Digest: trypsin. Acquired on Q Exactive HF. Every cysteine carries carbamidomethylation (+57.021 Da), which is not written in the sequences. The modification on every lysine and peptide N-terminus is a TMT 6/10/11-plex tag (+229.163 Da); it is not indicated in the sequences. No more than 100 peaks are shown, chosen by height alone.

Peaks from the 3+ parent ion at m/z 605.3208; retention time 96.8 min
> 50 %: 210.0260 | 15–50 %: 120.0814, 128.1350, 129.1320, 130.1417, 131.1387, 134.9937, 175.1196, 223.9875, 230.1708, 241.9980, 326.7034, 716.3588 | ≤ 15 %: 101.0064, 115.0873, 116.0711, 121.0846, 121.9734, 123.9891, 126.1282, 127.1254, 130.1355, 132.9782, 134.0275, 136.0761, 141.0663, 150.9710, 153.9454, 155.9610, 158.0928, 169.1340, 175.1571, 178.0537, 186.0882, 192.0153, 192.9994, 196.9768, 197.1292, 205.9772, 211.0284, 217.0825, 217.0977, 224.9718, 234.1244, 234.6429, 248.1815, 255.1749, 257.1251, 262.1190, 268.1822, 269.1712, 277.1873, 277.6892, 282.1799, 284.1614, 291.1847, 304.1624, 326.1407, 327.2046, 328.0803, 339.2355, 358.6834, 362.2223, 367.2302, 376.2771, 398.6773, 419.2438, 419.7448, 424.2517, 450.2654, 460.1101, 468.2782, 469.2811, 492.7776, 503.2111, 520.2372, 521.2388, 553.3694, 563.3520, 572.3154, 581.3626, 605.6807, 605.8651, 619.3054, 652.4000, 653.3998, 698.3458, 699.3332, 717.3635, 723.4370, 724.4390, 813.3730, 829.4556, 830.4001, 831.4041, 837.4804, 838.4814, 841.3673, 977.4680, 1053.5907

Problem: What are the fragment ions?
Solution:
175.1196,y1
304.1624,y2
520.2372,y4
619.3054,y5
716.3588,y6
358.6834,y6++
830.4001,y7
977.4680,y8
367.2302,b1
468.2782,b2
234.6429,b2++
581.3626,b3
291.1847,b3++
652.4000,b4
326.7034,b4++
723.4370,b5
362.2223,b5++
837.4804,b6
419.2438,b6++
492.7776,b7++
158.0928,y1-NH3
503.2111,y4-NH3
698.3458,y6-H2O
699.3332,y6-NH3
813.3730,y7-NH3
450.2654,b2-H2O
563.3520,b3-H2O
282.1799,b3-H2O++
339.2355,a1
553.3694,a3
169.1340,internal PV-CO
186.0882,internal AN
197.1292,internal PV
217.0825,internal SE
234.1244,internal NF-CO
257.1251,internal AAN
262.1190,internal NF
284.1614,internal PVS
120.0814,immonium F
230.1708,intact tag
126.1282,reporter
127.1254,reporter
128.1350,reporter
129.1320,reporter
130.1355,reporter
130.1417,reporter
131.1387,reporter
121.0846,immonium F M+1
327.2046,b4++ M+1
419.7448,b6++ M+1
469.2811,b2 M+1
521.2388,y4 M+1
653.3998,b4 M+1
717.3635,y6 M+1
724.4390,b5 M+1
831.4041,y7 M+1
838.4814,b6 M+1

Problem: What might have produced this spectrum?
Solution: HTLAANFNPVSEER (confidence 99%)